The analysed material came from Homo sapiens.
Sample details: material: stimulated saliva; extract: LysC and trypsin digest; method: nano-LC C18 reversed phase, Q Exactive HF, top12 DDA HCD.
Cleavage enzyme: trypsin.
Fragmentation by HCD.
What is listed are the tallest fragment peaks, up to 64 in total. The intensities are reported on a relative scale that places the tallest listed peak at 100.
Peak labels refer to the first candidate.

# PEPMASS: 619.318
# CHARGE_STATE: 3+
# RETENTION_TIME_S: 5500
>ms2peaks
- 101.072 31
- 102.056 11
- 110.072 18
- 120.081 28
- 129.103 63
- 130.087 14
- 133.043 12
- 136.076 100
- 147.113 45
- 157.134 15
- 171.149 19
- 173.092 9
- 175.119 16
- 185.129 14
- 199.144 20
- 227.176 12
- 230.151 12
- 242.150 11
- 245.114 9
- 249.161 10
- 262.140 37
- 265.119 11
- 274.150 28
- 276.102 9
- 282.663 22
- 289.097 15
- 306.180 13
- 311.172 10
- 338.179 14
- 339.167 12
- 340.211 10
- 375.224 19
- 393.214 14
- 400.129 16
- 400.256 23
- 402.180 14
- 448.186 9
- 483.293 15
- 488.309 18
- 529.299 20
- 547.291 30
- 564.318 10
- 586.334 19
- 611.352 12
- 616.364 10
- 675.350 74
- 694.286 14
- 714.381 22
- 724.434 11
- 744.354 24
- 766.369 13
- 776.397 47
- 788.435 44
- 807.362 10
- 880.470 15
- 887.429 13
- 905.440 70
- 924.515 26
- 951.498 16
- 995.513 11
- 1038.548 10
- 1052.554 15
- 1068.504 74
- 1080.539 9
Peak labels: 147.11 is y1, 262.14 is y2, 375.22 is y3, 488.31 is y4, 616.36 is y5, 776.40 is y6, 905.44 is y7, 1068.50 is y8, 400.26 is b4, 547.29 is b5, 274.15 is b5(2+), 675.35 is b6, 338.18 is b6(2+), 788.44 is b7, 951.50 is b8, 1080.54 is b9, 129.10 is y1-18, 130.09 is y1-17, 245.11 is y2-17, 887.43 is y7-18, 483.29 is b5-64, 611.35 is b6-64, 724.43 is b7-64, 173.09 is int TA, 227.18 is int LI, 242.15 is int QL, 276.10 is int M[+15.9949]Q, 289.10 is int C[+57.0215]Q, 402.18 is int C[+57.0215]QL, 448.19 is int TAM[+15.9949]Q, 101.07 is immonium Q, 102.06 is immonium E, 133.04 is immonium C(cam), 136.08 is immonium Y
Candidates, best first:
1. KVTAM[+15.9949]QLYEC[+57.0215]QLIDK (secure, 99%)
Monoisotopic mass: 1854.9220 Da
Bond coverage: 11 of 14
Source protein: Desmoplakin (DSP, P15924)
Protein positions: 1974-1988
Protein's organism: Homo sapiens